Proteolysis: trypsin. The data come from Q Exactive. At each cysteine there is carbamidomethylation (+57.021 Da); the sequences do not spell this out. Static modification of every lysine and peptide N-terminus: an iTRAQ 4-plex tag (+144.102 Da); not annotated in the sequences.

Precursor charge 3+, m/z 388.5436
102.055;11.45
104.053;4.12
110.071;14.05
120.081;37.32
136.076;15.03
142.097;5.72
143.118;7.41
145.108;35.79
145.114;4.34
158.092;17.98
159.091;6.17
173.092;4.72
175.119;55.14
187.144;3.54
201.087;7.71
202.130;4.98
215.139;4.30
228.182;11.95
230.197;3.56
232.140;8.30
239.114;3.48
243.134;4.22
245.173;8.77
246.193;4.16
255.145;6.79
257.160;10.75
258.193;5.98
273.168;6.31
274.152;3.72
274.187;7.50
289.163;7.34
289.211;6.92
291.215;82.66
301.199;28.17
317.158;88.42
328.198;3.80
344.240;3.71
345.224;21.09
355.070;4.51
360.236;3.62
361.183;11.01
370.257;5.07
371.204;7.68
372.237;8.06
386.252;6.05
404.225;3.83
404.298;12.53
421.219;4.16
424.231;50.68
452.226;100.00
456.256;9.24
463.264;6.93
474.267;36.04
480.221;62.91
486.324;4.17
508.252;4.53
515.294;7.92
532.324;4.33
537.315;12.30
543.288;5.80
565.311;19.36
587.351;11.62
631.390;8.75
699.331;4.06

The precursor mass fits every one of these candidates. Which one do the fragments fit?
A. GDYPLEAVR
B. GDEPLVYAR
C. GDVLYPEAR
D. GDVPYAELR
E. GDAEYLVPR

A, namely GDYPLEAVR. Matched b and y ions: 8 for A, 4 for B, 4 for C, 4 for D and 4 for E.

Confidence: firm
Peaks accounted for:
102.06	imm. E
136.08	imm. Y
145.11	intact tag
158.09	y1-NH3
173.09	internal EA-CO
175.12	y1
201.09	internal EA
202.13	b1
215.14	internal LE-CO
243.13	internal LE
257.16	y2-NH3
274.19	y2
289.16	a2
317.16	b2
328.20	y3-NH3
345.22	y3
452.23	a3
456.26	y4-H2O
474.27	y4
480.22	b3
587.35	y5